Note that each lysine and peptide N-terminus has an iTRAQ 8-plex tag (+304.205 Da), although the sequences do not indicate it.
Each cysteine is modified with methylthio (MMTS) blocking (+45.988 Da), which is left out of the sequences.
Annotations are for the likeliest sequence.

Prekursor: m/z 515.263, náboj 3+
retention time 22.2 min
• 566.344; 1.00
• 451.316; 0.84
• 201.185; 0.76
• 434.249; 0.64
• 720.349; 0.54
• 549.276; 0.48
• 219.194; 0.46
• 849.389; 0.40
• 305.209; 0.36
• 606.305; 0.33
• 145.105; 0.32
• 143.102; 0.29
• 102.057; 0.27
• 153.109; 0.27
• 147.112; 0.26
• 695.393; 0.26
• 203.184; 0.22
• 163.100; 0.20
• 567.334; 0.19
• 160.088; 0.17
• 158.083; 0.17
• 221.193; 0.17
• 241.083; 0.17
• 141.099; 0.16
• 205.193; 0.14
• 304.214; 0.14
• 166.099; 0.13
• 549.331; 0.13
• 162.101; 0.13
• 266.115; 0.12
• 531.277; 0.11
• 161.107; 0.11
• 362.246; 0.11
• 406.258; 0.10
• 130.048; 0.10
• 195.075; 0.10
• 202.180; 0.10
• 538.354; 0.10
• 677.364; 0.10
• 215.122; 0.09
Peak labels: y1 +K at 451.32, y2 +D at 566.34, y3 +E at 695.39, b1 +E at 434.25, b2 +D at 549.28, b3 +G at 606.31, b4 +N at 720.35, b5 +E at 849.39, y3-18 at 677.36, b2-18 at 531.28, a1 at 406.26, imm(E) at 102.06
Leading candidate: EDGNEEDK - 99%
PTMs: only the fixed ones
Chemical formula: C49[13C]14H102N16[15N]2O26
Bonds covered: 7 of 7
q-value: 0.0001
From protein: Y-box-binding protein 1 (YBX1, P67809)
Location: 257-264
Protein's organism: Homo sapiens
Neutral mass: 1542.767 Da
Residues whose order the peaks leave open: none

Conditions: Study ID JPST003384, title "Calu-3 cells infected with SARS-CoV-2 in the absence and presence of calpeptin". The material is from Homo sapiens. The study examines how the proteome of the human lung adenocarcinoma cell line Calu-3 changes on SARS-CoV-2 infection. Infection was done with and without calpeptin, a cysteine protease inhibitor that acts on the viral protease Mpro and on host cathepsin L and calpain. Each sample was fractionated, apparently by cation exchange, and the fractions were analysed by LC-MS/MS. Experimental condition: strain: Calu-3; material: cells. Protease: trypsin. Instrument for these spectra: TripleTOF 5600.